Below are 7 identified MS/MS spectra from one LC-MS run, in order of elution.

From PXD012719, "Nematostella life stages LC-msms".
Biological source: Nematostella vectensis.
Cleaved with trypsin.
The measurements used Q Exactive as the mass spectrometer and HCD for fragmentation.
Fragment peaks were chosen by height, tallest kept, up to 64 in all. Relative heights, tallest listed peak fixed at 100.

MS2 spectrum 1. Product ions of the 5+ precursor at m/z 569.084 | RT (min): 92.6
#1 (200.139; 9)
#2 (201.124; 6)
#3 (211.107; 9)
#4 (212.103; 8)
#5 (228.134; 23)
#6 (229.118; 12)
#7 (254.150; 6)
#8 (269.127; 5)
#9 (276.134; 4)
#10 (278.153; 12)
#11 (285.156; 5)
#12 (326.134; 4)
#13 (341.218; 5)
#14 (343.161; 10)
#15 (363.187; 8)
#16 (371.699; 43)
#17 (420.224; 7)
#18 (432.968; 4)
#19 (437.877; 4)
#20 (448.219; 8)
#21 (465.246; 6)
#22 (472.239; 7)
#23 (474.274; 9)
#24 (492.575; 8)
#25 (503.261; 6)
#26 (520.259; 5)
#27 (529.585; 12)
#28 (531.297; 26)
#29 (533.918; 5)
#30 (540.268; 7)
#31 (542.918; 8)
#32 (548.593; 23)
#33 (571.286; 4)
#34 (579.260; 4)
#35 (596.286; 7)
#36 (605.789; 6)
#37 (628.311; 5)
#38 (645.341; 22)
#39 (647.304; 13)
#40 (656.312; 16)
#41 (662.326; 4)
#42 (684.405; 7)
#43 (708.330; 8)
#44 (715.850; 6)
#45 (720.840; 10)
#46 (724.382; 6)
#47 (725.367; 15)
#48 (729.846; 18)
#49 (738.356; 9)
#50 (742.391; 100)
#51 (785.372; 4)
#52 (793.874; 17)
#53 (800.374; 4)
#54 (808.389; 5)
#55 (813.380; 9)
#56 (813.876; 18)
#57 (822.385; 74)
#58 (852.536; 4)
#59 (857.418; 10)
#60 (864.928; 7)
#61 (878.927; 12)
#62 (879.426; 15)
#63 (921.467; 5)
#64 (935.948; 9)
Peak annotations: 278.15 is y2 | 474.27 is y4 | 531.30 is y5 | 645.34 is y6 | 742.39 is y7 | 371.70 is y7 2+ | 857.42 is y8 | 229.12 is b2 | 472.24 is b4 | 540.27 is b9 2+ | 605.79 is b10 2+ | 656.31 is b11 2+ | 437.88 is b11 3+ | 729.85 is b12 2+ | 793.87 is b13 2+ | 529.59 is b13 3+ | 822.39 is b14 2+ | 548.59 is b14 3+ | 878.93 is b15 2+ | 935.95 is b16 2+ | 628.31 is y6-NH3 | 725.37 is y7-NH3 | 363.19 is y7-NH3 2+ | 211.11 is b2-H2O | 647.30 is b11-H2O 2+ | 720.84 is b12-H2O 2+ | 813.38 is b14-H2O 2+ | 813.88 is b14-NH3 2+ | 201.12 is a2 | 200.14 is int. IN-CO | 212.10 is int. PN | 228.13 is int. IN | 254.15 is int. GPV | 269.13 is int. PNG | 276.13 is int. FQ | 285.16 is int. GIN | 341.22 is int. INL | 343.16 is int. NLD | 465.25 is int. PNGPV | 596.29 is int. PNGPVM | 879.43 is b15 2+ iso1
Candidate peptides:
1) LDKDGLHYHMTFQGINLDPNGPVMK with an M+1 precursor	0.99
Formula: C126H194N34O37S2
Share of listed intensity explained: 83%
Residues whose order the peaks leave open: L1-D2, K3-D4, G5-H9, P22-V23, M24-K25

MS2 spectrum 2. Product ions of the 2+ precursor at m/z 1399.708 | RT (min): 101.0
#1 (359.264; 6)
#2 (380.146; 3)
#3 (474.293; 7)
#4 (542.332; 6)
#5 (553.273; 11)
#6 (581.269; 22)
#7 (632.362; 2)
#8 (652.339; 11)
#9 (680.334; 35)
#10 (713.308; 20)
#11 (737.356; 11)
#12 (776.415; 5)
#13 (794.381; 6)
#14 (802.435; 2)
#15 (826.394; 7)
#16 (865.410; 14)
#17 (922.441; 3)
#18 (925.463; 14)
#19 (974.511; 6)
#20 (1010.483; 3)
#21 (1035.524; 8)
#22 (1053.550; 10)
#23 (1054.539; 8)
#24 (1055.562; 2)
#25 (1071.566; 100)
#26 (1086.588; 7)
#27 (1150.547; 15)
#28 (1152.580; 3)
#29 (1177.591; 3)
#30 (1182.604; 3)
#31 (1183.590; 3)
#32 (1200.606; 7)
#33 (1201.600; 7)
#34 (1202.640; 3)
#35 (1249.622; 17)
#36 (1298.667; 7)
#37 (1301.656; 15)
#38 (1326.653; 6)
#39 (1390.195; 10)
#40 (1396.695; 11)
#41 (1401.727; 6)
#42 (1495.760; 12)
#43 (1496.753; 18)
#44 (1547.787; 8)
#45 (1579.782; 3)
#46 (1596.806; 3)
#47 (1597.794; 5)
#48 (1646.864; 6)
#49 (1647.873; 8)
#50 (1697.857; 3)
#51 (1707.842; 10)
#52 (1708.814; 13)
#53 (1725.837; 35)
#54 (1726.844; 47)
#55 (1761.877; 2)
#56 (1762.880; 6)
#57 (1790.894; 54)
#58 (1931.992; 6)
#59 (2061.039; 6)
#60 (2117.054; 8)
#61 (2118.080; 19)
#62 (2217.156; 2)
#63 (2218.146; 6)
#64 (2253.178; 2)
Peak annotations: 359.26 is y3 | 474.29 is y4 | 632.36 is y6 | 776.42 is y8 | 974.51 is y10 | 1071.57 is y11 | 1200.61 is y12 | 1301.66 is y13 | 1547.79 is y15 | 1646.86 is y16 | 1761.88 is y17 | 1931.99 is y19 | 2117.05 is y22 | 581.27 is b6 | 680.33 is b7 | 737.36 is b8 | 794.38 is b9 | 865.41 is b10 | 922.44 is b11 | 1035.52 is b12 | 1150.55 is b13 | 1249.62 is b14 | 1396.70 is b15 | 1495.76 is b16 | 1596.81 is b17 | 1725.84 is b18 | 1053.55 is y11-H2O | 1054.54 is y11-NH3 | 1182.60 is y12-H2O | 1183.59 is y12-NH3 | 1707.84 is b18-H2O | 553.27 is a6 | 652.34 is a7 | 1697.86 is a18 | 1390.20 is parent-NH3 2+ | 1201.60 is y12 iso1 | 1496.75 is b16 iso1 | 1647.87 is y16 iso1 | 1726.84 is b18 iso1 | 1762.88 is y17 iso1
Candidate peptides:
1) GLESGHVGGAGLDVFVTEPPTGSSADLVK with an M+2 precursor	0.99
Formula: C122H194N32O43
Share of listed intensity explained: 72%
Residues whose order the peaks leave open: G1-H6, P20-T21, G22-S23, S24-A25, L27-K29

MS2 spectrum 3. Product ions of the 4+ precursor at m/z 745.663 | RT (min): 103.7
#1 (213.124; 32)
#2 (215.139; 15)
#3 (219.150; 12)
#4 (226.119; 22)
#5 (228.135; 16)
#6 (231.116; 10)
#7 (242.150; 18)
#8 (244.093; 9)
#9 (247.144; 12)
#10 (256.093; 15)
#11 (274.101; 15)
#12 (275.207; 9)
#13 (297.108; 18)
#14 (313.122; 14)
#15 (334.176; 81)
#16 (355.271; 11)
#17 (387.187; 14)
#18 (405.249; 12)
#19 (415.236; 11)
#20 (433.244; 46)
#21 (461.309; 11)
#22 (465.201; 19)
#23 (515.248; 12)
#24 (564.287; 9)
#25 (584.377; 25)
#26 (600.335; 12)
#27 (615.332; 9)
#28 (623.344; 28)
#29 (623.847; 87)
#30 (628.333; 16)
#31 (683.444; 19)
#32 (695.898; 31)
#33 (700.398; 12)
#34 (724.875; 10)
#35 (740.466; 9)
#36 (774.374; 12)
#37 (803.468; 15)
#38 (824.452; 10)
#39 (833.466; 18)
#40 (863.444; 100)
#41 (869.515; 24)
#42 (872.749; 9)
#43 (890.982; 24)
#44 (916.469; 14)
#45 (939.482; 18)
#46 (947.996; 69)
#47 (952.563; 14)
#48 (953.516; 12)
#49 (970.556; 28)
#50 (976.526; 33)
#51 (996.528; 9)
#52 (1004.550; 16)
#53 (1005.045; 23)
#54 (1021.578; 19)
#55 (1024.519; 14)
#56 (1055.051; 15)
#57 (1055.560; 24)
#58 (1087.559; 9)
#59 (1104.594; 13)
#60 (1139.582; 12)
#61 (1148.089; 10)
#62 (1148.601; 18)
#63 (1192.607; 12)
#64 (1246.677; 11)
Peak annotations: 275.21 is y2 | 461.31 is y4 | 803.47 is y7 | 833.47 is y14 2+ | 890.98 is y15 2+ | 948.00 is y16 2+ | 1004.55 is y17 2+ | 1148.09 is y20 2+ | 355.27 is b3 | 584.38 is b5 | 683.44 is b6 | 740.47 is b7 | 869.52 is b8 | 970.56 is b9 | 824.45 is y14-H2O 2+ | 939.48 is y16-NH3 2+ | 1139.58 is y20-NH3 2+ | 387.19 is int. VGET | 1005.05 is y17 2+ iso1 | 1148.60 is y20 2+ iso1
Candidate peptides:
1) KLLTQVGETLNDEQLHELINEVSVKK with an M+2 precursor	0.90
Formula: C130H221N35O44
Share of listed intensity explained: 29%
Residues whose order the peaks leave open: K1-L3, T4-Q5, E13-I19, N20-V22, S23-V24

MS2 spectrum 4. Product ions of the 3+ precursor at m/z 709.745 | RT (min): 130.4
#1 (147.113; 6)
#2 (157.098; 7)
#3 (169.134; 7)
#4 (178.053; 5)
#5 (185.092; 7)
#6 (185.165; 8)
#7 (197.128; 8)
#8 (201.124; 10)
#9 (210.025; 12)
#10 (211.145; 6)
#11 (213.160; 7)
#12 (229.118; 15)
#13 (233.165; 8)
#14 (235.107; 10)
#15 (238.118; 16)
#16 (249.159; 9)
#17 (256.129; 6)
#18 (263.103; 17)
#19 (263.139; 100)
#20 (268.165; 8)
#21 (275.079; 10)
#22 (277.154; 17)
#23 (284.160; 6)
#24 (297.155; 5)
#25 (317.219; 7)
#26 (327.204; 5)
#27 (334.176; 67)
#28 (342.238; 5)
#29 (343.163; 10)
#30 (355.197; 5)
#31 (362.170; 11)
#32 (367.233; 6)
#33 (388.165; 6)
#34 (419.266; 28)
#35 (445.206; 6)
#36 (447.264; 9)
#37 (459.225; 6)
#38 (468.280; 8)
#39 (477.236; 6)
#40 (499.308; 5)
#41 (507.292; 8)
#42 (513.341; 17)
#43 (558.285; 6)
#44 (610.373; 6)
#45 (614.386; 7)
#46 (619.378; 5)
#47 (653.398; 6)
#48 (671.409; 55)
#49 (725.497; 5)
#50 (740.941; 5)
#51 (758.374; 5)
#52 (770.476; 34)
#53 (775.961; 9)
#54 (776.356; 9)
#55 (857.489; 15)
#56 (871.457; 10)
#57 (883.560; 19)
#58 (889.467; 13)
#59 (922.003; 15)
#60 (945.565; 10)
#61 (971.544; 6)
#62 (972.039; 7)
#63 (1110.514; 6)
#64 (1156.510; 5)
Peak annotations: 147.11 is y1 | 317.22 is y3 | 513.34 is y5 | 614.39 is y6 | 671.41 is y7 | 770.48 is y8 | 883.56 is y9 | 619.38 is y13 2+ | 775.96 is y16 2+ | 229.12 is b2 | 477.24 is b4 | 889.47 is b8 | 653.40 is y7-H2O | 327.20 is y7-H2O 2+ | 610.37 is y13-H2O 2+ | 459.23 is b4-H2O | 758.37 is b7-H2O | 871.46 is b8-H2O | 201.12 is a2 | 238.12 is int. PGT-H2O | 256.13 is int. PGT | 268.17 is int. LPG | 355.20 is int. PGTV | 367.23 is int. PVAV | 468.28 is int. PGTVL
Candidate peptides:
1) LDFTVEALPGTVLVGTPVAVK with an M+1 precursor	0.99
Formula: C99H164N22O29
Share of listed intensity explained: 37%
Residues whose order the peaks leave open: L1-D2, F3-T4, E6-L8, P9-V12, P17-V18, A19-V20

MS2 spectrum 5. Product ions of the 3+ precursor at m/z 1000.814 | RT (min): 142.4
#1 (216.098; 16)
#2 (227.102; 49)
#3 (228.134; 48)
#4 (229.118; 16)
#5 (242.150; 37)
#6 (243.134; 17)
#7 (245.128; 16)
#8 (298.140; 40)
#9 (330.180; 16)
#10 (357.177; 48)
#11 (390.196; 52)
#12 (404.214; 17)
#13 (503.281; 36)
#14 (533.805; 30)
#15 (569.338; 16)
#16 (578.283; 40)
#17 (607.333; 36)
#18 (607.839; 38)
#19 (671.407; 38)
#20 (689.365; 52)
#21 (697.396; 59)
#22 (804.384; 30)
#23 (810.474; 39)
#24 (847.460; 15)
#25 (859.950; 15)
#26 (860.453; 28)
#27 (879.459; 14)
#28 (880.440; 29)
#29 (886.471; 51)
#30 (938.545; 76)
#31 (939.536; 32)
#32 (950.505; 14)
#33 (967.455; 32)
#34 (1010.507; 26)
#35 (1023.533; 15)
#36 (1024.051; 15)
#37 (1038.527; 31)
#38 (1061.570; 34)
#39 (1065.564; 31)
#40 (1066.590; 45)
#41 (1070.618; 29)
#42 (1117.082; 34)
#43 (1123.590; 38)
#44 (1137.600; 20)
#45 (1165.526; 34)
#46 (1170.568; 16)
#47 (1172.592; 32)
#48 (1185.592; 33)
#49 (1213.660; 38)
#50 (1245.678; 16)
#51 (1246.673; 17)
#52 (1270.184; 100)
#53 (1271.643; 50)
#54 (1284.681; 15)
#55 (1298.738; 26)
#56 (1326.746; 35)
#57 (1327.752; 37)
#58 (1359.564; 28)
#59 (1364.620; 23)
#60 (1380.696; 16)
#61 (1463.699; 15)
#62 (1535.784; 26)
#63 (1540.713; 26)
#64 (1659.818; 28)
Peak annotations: 390.20 is y3 | 503.28 is y4 | 689.37 is y5 | 804.38 is y6 | 967.46 is y7 | 569.34 is b5 | 697.40 is b6 | 810.47 is b7 | 938.55 is b8 | 1066.59 is b9 | 533.81 is b9 2+ | 1213.66 is b10 | 607.33 is b10 2+ | 1326.75 is b11 | 357.18 is int. IQD | 607.84 is b10 2+ iso1 | 1327.75 is b11 iso1
Candidate peptides:
1) LRDALQLQQFIQDAEDM[Oxidation]YDWLNEK with an M+2 precursor	0.98
Formula: C132H200N34O44S
Share of listed intensity explained: 35%
Residues whose order the peaks leave open: L1-L5, Q12-M17, N22-K24

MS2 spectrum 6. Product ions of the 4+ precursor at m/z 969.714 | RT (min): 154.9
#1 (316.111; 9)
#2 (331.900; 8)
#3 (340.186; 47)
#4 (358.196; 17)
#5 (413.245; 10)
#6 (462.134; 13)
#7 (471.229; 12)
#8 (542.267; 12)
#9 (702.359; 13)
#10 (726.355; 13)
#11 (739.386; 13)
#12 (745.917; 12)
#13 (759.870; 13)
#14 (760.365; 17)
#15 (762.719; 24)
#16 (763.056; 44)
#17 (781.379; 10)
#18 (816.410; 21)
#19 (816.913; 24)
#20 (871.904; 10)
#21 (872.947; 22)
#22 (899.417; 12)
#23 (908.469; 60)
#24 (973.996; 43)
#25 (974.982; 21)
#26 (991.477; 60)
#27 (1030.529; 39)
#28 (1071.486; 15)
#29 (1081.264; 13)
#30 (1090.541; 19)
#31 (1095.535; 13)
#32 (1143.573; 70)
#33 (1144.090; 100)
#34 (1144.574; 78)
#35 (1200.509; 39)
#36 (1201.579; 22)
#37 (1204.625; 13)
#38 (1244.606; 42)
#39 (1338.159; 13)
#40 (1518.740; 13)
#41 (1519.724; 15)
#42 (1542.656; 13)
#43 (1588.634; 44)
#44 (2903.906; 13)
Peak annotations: 726.36 is y6 | 991.48 is y8 | 1090.54 is y9 | 702.36 is y12 2+ | 1518.74 is y13 | 759.87 is y13 2+ | 816.41 is y14 2+ | 872.95 is y15 2+ | 908.47 is y16 2+ | 974.00 is y17 2+ | 1030.53 is y18 2+ | 1143.57 is y20 2+ | 762.72 is y20 3+ | 1244.61 is y22 2+ | 413.25 is b4 | 739.39 is b7 | 899.42 is b8 | 1071.49 is b10 | 1200.51 is b11 | 1588.63 is b14 | 316.11 is int. DAE | 340.19 is int. PEL | 471.23 is int. PELM | 760.37 is y13 2+ iso1 | 763.06 is y20 3+ iso1 | 816.91 is y14 2+ iso1
Candidate peptides:
1) LELGPTQC[Carbamidomethyl]GDEWSDPELMALLDAELVHQFGNNFK with an M+2 precursor	0.99
Formula: C171H257N43O56S2
Share of listed intensity explained: 65%
Residues whose order the peaks leave open: L1-G4, P5-Q7, G9-D10, S13-D14, P15-E16, A23-L25, H27-Q28, F29-K34

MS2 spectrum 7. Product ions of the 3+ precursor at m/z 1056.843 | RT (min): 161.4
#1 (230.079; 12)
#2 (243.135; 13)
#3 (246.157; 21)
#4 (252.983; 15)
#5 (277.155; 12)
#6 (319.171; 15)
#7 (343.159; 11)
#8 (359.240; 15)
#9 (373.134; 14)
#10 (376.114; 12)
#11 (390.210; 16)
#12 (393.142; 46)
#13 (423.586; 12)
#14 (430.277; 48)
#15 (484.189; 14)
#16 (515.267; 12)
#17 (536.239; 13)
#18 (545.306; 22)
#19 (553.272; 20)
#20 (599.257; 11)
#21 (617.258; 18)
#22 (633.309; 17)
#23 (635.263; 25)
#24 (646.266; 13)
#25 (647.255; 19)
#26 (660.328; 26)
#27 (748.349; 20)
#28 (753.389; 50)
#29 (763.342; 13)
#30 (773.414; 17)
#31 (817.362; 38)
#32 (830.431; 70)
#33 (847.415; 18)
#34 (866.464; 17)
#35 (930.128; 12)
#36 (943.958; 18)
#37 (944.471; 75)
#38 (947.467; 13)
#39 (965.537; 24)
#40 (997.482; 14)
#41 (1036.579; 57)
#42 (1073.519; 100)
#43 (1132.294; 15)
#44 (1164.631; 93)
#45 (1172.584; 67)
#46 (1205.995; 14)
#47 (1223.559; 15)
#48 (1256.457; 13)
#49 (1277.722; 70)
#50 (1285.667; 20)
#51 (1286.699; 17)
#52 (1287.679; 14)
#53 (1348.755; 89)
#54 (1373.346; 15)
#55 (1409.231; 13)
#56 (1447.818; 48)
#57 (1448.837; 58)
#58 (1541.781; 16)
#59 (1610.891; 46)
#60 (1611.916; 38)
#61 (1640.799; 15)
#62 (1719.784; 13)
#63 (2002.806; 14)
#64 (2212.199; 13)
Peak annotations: 246.16 is y2 | 359.24 is y3 | 430.28 is y4 | 545.31 is y5 | 660.33 is y6 | 773.41 is y7 | 830.43 is y8 | 944.47 is y9 | 1073.52 is y10 | 1172.58 is y11 | 1285.67 is y12 | 1541.78 is y14 | 393.14 is b3 | 635.26 is b5 | 748.35 is b6 | 847.42 is b7 | 376.11 is b3-NH3 | 617.26 is b5-H2O | 343.16 is int. NDI | 373.13 is int. DQE
Candidate peptides:
1) YNDIELVMDQEIYQQLVENGIDDALAR with an M+1 precursor	0.90
2) YNDIELVMDQ[Deamidated]EIYQQLVENGIDDALAR	0.05
A deamidated peptide is hard to tell from a heavier isotope of the unmodified one.
Formula: C137H215N35O49S
Share of listed intensity explained: 38%
Residues whose order the peaks leave open: Y1-D3, I4-E5, M8-Y13, A26-R27